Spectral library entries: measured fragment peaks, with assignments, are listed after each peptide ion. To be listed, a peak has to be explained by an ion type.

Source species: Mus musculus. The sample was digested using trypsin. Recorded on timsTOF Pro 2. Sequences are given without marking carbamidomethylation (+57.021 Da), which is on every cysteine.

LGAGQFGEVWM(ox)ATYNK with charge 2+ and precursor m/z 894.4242
[261.15,42] = y2
[299.17,47] = b4
[424.22,73] = y3
[525.27,54] = y4
[743.34,38] = y6
[760.36,56] = b8
[773.86,35] = y13²⁺
[859.43,65] = b9
[862.42,60] = p-CH4SO²⁺
[885.42,80] = p-H2O²⁺
[929.42,100] = y7
[1028.49,78] = y8
[1214.55,94] = y10
Reliability: 0.99

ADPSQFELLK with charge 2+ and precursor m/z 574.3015
[260.19,8] = y2
[277.12,10] = FE internal
[313.15,8] = PSQ internal
[373.28,14] = y3
[390.20,16] = FEL internal
[460.22,11] = PSQF internal
[472.26,6] = y8-H2O²⁺
[481.27,46] = y8²⁺
[492.21,11] = SQFE internal
[502.32,15] = y4
[589.26,34] = PSQFE internal
[649.39,34] = y5
[702.35,24] = PSQFEL internal
[759.44,5] = y6-H2O
[760.42,10] = y6-NH3
[777.45,27] = y6
[846.48,8] = y7-H2O
[864.48,100] = y7
[961.53,49] = y8
Reliability: 0.99

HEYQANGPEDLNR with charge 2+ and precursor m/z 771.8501
[239.11,36] = a2
[249.10,9] = b2-H2O
[267.11,72] = b2
[402.24,33] = y3
[412.16,32] = b3-H2O
[421.17,12] = EYQ internal
[430.17,40] = b3
[517.26,26] = y4
[558.23,12] = b4
[562.22,7] = b10-H2O²⁺
[601.27,13] = a5
[629.27,28] = b5
[743.31,36] = b6
[743.37,21] = y6
[762.84,41] = p-H2O²⁺
[763.34,72] = p-NH3²⁺
[800.39,35] = y7
[914.43,70] = y8
[968.44,15] = y9-NH3
[985.47,69] = y9
[1096.50,14] = y10-NH3
[1113.53,36] = y10
[1114.54,44] = y10 13C
[1141.46,8] = b10
[1276.59,100] = y11
[1405.63,27] = y12
Reliability: 0.99